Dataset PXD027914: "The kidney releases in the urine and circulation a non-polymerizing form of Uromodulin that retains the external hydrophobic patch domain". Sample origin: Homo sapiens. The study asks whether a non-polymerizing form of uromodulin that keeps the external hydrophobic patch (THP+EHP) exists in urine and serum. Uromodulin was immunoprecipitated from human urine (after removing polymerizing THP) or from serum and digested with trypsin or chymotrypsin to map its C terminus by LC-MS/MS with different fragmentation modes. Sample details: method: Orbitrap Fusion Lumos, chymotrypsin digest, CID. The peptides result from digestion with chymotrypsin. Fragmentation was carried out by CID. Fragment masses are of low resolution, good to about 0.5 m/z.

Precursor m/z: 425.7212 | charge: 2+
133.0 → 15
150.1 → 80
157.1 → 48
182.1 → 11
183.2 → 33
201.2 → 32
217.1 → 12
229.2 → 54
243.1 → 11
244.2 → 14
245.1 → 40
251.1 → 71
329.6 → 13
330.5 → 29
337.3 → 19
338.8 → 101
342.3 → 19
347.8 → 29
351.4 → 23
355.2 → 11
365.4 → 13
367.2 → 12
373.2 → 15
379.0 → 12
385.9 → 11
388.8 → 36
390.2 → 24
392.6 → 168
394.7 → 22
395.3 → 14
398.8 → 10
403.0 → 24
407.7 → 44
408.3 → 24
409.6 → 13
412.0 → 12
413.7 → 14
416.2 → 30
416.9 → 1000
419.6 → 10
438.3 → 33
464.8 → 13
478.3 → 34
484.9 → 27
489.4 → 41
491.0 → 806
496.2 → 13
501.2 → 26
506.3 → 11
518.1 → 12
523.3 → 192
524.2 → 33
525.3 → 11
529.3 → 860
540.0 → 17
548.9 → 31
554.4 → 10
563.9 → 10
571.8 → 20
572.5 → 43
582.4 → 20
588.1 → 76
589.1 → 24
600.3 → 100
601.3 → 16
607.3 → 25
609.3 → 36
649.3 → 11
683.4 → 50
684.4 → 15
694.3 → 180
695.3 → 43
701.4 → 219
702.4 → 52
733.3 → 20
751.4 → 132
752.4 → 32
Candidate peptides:
1. VGSEKVTM - secure
PTMs: none
Calculated mass: 849.4266 Da
Precursor mass error: +1.5 ppm
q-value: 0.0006
Peptide ends: one end was not made by the enzyme
Residues the ladder does not order: none
Peak identities: 150.1 y1 +M, 251.1 y2 +T, 478.3 y4 +KV, 607.3 y5 +E, 694.3 y6 +S, 751.4 y7 +G, 157.1 b2 +VG, 501.2 b5 +SEK, 600.3 b6 +V, 701.4 b7 +T, 338.8 y6-H2O²⁺, 733.3 y7-H2O, 683.4 b7-H2O, 416.9 prec-H2O²⁺, 601.3 b6 iso1, 695.3 y6 iso1, 702.4 b7 iso1, 752.4 y7 iso1